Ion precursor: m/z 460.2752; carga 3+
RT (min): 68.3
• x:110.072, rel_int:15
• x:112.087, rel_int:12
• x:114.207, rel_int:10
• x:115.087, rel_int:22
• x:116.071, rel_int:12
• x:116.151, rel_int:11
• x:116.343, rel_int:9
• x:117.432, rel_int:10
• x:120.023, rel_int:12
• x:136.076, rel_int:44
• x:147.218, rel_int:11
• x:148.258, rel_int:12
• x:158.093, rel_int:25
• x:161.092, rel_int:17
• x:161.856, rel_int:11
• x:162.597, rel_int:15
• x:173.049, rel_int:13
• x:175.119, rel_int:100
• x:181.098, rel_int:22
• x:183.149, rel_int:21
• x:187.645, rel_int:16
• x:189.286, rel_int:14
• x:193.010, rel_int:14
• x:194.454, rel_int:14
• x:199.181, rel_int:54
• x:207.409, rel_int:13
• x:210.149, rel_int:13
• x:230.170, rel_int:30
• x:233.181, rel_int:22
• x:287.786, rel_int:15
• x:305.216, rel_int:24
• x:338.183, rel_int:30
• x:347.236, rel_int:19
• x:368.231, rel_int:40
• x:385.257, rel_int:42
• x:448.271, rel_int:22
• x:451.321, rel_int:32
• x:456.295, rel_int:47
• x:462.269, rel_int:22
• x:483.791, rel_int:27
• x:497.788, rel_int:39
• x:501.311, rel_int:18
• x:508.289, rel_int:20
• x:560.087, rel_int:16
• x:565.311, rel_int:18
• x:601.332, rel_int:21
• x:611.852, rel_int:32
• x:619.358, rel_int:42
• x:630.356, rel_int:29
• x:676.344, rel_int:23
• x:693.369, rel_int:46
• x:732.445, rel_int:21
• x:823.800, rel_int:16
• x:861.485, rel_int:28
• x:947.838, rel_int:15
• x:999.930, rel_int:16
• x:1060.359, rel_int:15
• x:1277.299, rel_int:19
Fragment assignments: 175.119 -> y1 | 385.257 -> y3 | 456.295 -> y4 | 619.358 -> y5 | 732.445 -> y6 | 861.485 -> y7 | 462.269 -> b5²⁺ | 497.788 -> b6²⁺ | 158.093 -> y1-NH3 | 368.231 -> y3-NH3 | 501.311 -> b2-NH3 | 630.356 -> b3-NH3 | 112.087 -> Imm-R-NH3 | 136.076 -> Imm-Y | 305.216 -> whole tag
Best candidate: [+304.2071]-GREIYAPIR
Posterior probability: 0.99
PTMs: a TMTpro tag on the N-terminus | Calculated mass: 1377.8053 Da | Mass error: -1.1 ppm | Matched intensity: 40% | Bonds covered: 6 of 8 | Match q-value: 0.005

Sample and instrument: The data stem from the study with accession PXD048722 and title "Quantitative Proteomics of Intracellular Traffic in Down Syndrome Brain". In terms of species, the sample is from Mus musculus. Experimental condition: strain: Ts65Dn x B6C3F1 offspring; material: cerebral cortex synaptic fraction; extract: Triton-insoluble synaptic fraction. Digested with trypsin. Acquisition instrument: Orbitrap Fusion.